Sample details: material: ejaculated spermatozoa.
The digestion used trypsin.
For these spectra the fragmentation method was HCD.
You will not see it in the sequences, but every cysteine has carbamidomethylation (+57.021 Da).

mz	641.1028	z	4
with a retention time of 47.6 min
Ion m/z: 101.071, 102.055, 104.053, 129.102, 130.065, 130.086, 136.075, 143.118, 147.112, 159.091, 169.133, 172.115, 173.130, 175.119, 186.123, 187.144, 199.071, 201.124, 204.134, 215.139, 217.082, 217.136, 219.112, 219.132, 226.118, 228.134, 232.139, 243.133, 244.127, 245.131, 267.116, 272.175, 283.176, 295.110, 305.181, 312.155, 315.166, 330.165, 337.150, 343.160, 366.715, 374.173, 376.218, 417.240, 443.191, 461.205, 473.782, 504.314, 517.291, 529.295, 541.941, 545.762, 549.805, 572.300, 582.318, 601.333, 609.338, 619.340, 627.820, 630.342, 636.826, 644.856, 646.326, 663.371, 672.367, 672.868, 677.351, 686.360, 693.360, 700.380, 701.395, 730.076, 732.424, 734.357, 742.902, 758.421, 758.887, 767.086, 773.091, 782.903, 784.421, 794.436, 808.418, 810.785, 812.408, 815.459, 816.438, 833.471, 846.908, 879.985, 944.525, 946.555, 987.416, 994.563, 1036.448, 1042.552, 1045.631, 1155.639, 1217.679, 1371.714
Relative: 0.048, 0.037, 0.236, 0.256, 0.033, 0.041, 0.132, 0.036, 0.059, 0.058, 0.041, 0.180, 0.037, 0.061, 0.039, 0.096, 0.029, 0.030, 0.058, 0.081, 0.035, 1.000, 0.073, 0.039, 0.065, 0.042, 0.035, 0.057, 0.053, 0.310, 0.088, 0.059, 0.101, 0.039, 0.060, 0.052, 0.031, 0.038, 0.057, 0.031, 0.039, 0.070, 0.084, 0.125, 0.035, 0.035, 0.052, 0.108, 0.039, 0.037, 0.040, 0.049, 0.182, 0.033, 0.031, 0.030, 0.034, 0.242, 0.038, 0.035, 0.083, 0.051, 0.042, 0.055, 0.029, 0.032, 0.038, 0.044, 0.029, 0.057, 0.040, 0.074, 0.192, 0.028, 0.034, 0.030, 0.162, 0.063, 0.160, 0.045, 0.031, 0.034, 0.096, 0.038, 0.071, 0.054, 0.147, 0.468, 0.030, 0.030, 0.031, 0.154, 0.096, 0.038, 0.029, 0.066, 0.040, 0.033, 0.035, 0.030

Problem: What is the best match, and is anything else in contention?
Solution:
1) MIESLTKDKVQAGDVITIDKATGK: near certain

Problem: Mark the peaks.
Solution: 147.112 -> y1, 204.134 -> y2, 305.181 -> y3, 376.218 -> y4, 504.314 -> y5, 619.340 -> y6, 732.424 -> y7, 366.715 -> y7^2, 833.471 -> y8, 417.240 -> y8^2, 946.555 -> y9, 473.782 -> y9^2, 1045.631 -> y10, 1217.679 -> y12, 609.338 -> y12^2, 644.856 -> y13^2, 758.421 -> y15^2, 879.985 -> y17^2, 663.371 -> y19^3, 730.076 -> y21^3, 773.091 -> y22^3, 810.785 -> y23^3, 245.131 -> b2, 374.173 -> b3, 461.205 -> b4, 672.868 -> b12^2, 758.887 -> b14^2, 808.418 -> b15^2, 129.102 -> y1-18, 130.086 -> y1-17, 186.123 -> y2-18, 601.333 -> y6-18, 815.459 -> y8-18, 816.438 -> y8-17, 700.380 -> y14-17^2, 443.191 -> b4-18, 217.136 -> a2, 173.130 -> int SL-28, 187.144 -> int LT-28, 199.071 -> int ES-18, 201.124 -> int SL, 215.139 -> int LT, 217.082 -> int ES, 228.134 -> int VQ, 243.133 -> int IE, 244.127 -> int KD, 312.155 -> int IES-18, 315.166 -> int DKA, 330.165 -> int IES, 343.160 -> int AGDV, 101.071 -> immonium Q, 102.055 -> immonium E, 104.053 -> immonium M

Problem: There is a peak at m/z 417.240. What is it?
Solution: The ion observed at m/z 417.240 is y8^2. It represents the last 8 residues (TIDKATGK), charge 2+.

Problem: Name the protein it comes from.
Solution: RuvB-like 2 (RUVBL2, Q9Y230), residues 178 to 201.

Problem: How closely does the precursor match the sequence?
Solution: Calculation gives m/z 641.1018, hence an error of +1.5 ppm.

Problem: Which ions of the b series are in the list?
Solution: b2, b3, b4, b12, b14 and b15.